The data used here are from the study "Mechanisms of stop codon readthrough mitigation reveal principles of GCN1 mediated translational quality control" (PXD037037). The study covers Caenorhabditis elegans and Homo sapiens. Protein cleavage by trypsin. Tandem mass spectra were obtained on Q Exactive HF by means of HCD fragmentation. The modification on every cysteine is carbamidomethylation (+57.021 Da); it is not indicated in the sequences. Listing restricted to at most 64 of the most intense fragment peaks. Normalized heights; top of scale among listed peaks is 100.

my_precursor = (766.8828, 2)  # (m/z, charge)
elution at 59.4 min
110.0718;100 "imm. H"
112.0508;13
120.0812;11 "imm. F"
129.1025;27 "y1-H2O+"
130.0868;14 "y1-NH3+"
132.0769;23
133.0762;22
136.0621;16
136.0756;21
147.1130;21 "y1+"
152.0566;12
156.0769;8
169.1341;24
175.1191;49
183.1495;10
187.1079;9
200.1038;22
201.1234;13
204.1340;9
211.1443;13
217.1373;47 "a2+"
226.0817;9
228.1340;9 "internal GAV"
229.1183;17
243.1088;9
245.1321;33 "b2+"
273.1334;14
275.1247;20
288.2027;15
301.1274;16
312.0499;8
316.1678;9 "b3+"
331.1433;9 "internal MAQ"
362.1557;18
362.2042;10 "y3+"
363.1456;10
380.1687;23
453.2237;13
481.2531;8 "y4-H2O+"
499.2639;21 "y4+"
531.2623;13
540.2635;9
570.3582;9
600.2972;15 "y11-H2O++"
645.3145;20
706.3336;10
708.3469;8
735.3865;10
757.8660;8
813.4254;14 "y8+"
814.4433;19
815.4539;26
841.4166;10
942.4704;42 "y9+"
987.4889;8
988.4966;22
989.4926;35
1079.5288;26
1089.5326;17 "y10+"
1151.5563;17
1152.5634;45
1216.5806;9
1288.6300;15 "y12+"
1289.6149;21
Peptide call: IMAQFESGAVHTNK
Estimated probability: 0.99
Also possible: none in contention
Mods: none | Monoisotopic mass: 1531.7453 Da | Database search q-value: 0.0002 | Protein match: Uncharacterized protein F23B12.7 (F23B12.7, Q19753) | Location: 42-55 | Protein's organism: Caenorhabditis elegans